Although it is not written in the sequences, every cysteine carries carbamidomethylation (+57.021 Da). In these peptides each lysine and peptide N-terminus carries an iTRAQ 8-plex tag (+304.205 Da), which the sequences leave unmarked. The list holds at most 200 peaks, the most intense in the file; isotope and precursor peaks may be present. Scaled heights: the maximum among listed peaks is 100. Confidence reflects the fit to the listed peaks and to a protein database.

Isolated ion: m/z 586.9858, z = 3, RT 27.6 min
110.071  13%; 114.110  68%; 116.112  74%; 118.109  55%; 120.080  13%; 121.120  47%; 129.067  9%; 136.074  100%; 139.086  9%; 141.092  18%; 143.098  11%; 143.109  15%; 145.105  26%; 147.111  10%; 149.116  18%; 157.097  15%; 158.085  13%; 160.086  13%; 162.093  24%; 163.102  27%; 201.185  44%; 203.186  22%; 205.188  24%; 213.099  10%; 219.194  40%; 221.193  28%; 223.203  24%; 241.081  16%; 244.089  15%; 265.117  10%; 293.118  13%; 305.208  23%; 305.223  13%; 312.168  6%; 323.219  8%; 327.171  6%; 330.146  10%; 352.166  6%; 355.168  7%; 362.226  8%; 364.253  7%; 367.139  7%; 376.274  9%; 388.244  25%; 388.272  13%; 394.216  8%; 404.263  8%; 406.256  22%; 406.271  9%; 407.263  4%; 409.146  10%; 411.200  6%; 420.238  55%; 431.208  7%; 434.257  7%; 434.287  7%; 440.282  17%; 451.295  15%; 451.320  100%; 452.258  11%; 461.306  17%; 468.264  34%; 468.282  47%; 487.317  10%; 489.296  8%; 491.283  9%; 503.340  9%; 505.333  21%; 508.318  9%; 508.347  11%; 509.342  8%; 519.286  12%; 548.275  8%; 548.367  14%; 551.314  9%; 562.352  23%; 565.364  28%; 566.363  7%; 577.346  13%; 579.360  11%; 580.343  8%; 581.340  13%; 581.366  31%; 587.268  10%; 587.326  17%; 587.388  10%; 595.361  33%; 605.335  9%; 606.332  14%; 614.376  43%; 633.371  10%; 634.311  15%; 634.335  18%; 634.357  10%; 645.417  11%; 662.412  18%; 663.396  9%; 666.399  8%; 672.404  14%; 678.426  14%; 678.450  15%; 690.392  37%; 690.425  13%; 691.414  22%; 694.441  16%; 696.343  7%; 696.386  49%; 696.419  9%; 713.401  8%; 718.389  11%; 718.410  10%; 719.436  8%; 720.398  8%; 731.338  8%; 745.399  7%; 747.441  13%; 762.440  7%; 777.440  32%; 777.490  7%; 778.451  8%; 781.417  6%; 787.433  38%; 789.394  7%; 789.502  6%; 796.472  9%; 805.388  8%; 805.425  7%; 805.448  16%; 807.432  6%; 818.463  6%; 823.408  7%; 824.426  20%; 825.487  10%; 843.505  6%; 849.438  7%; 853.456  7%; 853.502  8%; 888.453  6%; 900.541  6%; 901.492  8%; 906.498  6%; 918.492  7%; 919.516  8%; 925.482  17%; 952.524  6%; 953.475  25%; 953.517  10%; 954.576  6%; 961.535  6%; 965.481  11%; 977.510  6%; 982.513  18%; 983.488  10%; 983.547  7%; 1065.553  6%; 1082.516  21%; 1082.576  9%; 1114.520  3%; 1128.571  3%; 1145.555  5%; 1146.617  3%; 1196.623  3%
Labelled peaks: y1 +K (451.32), y2 +Y (614.38), y3 +Y (777.44), y4 +E (906.50), b1 +T (406.26), b2 +V (505.33), b3 +G (562.35), b5 +QY (853.46), b6 +E (982.51), b7 +Y (1145.56), y1-17 (434.29), b2-18 (487.32), b4-18 (672.40), b6-17 (965.48), b7-17 (1128.57), immonium Y (136.07), reporter (114.11), reporter (116.11), reporter (118.11), reporter (121.12), b1 M+1 (407.26), y3 M+1 (778.45)
Sequence: TVGQYEYYK [secure]
Chemical formula: C68[13C]14H123N17[15N]2O23; Theoretical neutral mass: 1757.9450 Da; Error: -5.3 ppm; Explained intensity: 26%; Bonds covered: 7 of 8; Taxon: Felis catus; Order taken from the database: Q4-Y5

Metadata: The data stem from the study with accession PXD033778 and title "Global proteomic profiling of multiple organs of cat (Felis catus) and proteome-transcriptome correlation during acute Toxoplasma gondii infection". Derived from Felis catus. Tissue lysed in urea/thiourea, trypsin digestion, 8-plex iTRAQ labelling, SCX into 20 fractions, nanoLC on C18, TripleTOF 5600 data-dependent acquisition. Recorded for this sample: time: 7 days post-infection. Digestion protease: trypsin. Which instrument? TripleTOF 5600.